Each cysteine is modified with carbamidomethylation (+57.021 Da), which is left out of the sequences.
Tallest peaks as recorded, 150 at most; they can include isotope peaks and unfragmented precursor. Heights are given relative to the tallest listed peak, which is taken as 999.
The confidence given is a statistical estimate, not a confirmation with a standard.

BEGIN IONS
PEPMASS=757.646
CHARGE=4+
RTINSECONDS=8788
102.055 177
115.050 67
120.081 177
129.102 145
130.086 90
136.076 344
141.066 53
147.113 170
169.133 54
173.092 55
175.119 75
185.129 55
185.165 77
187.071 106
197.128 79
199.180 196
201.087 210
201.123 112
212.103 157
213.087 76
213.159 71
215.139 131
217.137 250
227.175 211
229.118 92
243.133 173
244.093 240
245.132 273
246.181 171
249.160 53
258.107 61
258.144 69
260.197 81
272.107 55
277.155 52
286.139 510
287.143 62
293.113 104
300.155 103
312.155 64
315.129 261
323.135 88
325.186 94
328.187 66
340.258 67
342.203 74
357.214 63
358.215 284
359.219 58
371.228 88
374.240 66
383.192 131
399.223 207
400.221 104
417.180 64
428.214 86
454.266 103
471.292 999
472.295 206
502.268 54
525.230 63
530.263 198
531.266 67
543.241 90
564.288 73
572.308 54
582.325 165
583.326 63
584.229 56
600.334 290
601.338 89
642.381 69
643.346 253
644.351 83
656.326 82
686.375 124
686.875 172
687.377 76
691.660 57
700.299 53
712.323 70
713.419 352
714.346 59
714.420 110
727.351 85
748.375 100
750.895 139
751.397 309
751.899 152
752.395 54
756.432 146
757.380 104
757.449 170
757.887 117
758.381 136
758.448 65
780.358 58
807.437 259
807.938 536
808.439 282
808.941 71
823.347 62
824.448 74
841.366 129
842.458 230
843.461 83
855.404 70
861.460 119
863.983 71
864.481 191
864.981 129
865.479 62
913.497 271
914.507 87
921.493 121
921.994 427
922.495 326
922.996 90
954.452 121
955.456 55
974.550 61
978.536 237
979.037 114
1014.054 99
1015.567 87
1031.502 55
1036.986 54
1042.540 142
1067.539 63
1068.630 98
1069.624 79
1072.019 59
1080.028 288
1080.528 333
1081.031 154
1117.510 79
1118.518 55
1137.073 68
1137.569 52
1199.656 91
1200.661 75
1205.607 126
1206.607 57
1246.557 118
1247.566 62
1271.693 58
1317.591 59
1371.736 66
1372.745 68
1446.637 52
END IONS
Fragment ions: y1 +K 147.113; y2 +L 260.197; y3 +N 374.240; y4 +P 471.292; y5 +E 600.334; y6 +I 713.419; y6^2 357.214; y7 +E 842.458; y8 +A 913.497; y9 +E 1042.540; y10 +Y 1205.607; y17^2 1031.502; y18^2 +P 1080.028; b2 +AD 187.071; b3 +V 286.139; b4 +I 399.223; b5 +M 530.263; b6 +I 643.346; y1-18 129.102; y1-17 130.086; y4-17 454.266; y5-18 582.325; y7-18 824.448; a3 258.144; a4 371.228; a5 502.268; internal PNL 325.186; internal DVI 328.187; internal ILL 340.258; internal IMI 358.215; internal PDENQ 584.229; internal PDENQK 712.323; imm. E 102.055; imm. Y 136.076; b3+i 287.143; internal IMI+i 359.219; y4+i 472.295; b5+i 531.266; y5-18+i 583.326; y5+i 601.338; b6+i 644.351; y6+i 714.420; y7+i 843.461; y8+i 914.507; y18^2+i 1080.528; y18^2+2i 1081.031; y10+i 1206.607
Interpretation: ADVIMILLPDENQKEIYEAEIEPNLK [near certain, 99%]
Chemical formula: C135H219N31O45S; Monoisotopic mass: 3026.5522 Da; Share of listed intensity explained: 40%; Bond coverage: 17 of 25; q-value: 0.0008; Neutral mass: 3026.555 Da; Order taken from the database: A1-D2, D10-I16

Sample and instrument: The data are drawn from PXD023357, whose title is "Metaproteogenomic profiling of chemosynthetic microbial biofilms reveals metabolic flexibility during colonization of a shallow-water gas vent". Sample conditions: organism: microbial mat metagenome (Epsilon- and Gammaproteobacteria); material: filamentous microbial biofilm; setting: shallow-water marine gas vent, about 3 m depth; extract: total protein, Laemmli buffer and urea, in-gel trypsin digest; method: label-free nanoLC-MS/MS, C18, Q Exactive HF, data-dependent acquisition. Protein digestion was performed with trypsin.